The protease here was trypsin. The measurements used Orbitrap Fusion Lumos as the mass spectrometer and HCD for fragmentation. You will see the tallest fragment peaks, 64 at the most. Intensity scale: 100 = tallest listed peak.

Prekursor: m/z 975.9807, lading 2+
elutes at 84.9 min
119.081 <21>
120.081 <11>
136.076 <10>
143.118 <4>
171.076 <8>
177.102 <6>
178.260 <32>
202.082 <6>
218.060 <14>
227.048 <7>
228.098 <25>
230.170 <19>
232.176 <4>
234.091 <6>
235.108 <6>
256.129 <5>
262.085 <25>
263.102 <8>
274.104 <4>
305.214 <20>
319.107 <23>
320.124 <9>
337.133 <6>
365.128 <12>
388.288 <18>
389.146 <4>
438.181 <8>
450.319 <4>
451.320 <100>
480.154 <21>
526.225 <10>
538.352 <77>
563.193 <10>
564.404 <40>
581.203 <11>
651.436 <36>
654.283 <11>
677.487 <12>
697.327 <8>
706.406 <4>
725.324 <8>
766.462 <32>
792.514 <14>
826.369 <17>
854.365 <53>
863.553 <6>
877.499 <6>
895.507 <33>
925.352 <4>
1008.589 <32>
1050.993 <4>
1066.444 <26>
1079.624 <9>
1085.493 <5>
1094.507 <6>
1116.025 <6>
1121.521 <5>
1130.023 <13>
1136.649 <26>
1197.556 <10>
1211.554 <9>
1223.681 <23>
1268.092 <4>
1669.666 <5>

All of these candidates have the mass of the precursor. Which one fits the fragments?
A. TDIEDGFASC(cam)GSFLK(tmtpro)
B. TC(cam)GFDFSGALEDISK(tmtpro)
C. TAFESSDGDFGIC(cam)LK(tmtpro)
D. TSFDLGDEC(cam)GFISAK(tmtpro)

B, that is, TC(cam)GFDFSGALEDISK(tmtpro).

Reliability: firm
Fragment assignments:
* 451.32 = y1
* 538.35 = y2
* 651.44 = y3
* 895.51 = y5
* 766.46 = y4
* 1008.59 = y6
* 1136.65 = y8
* 262.09 = b2
* 319.11 = b3
* 1223.68 = y9
* 480.15 = internal-C(cam)GFD
* 305.21 = intact tag
* 218.06 = internal-C(cam)G
* 365.13 = internal-C(cam)GF
* 581.20 = b5
* 120.08 = imm F
* 563.19 = b5-H2O
* 1079.62 = y7
* 320.12 = internal-GFD
* 263.10 = internal-FD
* 234.09 = a2
* 235.11 = internal-FS
* 877.50 = y5-H2O
* 925.35 = b9-H2O